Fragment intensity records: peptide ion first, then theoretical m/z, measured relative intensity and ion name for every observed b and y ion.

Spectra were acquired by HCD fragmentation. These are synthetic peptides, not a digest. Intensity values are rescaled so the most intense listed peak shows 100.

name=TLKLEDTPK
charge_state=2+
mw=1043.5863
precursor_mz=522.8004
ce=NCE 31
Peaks
147.113(46) y1, 215.139(26) b2, 244.166(34) y2, 343.234(5) b3, 345.213(24) y3, 401.221(2) b7^2, 415.735(100) y7^2, 456.318(10) b4,
460.240(9) y4, 472.277(20) y8^2, 585.361(4) b5, 589.283(22) y5, 700.388(12) b6, 702.367(60) y6, 801.435(7) b7, 830.462(64) y7,
898.488(2) b8

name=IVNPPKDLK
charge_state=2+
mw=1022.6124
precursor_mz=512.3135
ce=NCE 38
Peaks
147.113(20) y1, 213.160(31) b2, 260.197(31) y2, 327.203(6) b3, 349.216(11) y6^2, 375.224(10) y3, 406.237(3) y7^2, 503.319(4) y4,
600.372(36) y5, 697.424(100) y6, 764.430(4) b7, 811.467(26) y7, 910.536(3) y8

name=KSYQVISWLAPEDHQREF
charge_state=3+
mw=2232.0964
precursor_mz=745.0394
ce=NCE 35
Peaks
166.086(27) y1, 216.134(5) b2, 226.119(25) y3^2, 358.677(8) y5^2, 360.208(3) b6^2, 403.724(4) b7^2, 416.191(9) y6^2, 451.230(12) y3,
496.764(3) b8^2, 507.256(7) b4, 529.239(68) y8^2, 564.757(13) y9^2, 579.289(23) y4, 606.325(19) b5, 716.347(81) y5, 719.409(23) b6,
806.441(32) b7, 831.374(25) y6, 960.417(17) y7, 992.520(28) b8, 1057.470(100) y8, 1105.604(7) b9, 1128.507(35) y9, 1241.591(12) y10

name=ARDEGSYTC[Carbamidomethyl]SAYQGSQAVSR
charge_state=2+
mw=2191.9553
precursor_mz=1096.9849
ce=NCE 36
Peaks
175.119(100) y1, 228.146(41) b2, 262.151(49) y2, 343.172(61) b3, 361.219(18) y3, 432.257(35) y4, 472.215(73) b4, 560.315(12) y5,
647.347(25) y6, 704.369(55) y7, 779.332(24) b7, 832.427(52) y8, 880.380(22) b8, 995.490(43) y9, 1040.410(16) b9, 1066.528(43) y10,
1127.442(18) b10, 1153.560(39) y11, 1198.479(43) b11, 1313.590(45) y12, 1361.543(41) b12, 1414.638(48) y13, 1489.601(21) b13, 1577.701(27) y14,
1664.733(16) y15, 1721.755(38) y16, 1850.797(23) y17, 1965.824(14) y18

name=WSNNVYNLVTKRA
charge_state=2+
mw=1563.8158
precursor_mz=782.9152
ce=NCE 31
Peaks
246.156(11) y2, 274.119(9) b2, 374.251(7) y3, 388.162(4) b3, 475.299(27) y4, 482.782(1) y8^2, 502.204(12) b4, 532.317(2) y9^2,
574.367(20) y5, 589.338(5) y10^2, 601.273(14) b5, 646.359(22) y11^2, 687.451(12) y6, 689.875(30) y12^2, 738.391(4) b12^2, 764.336(3) b6,
801.494(37) y7, 964.557(100) y8, 991.463(2) b8, 1063.626(21) y9, 1177.669(15) y10, 1291.712(12) y11, 1378.744(10) y12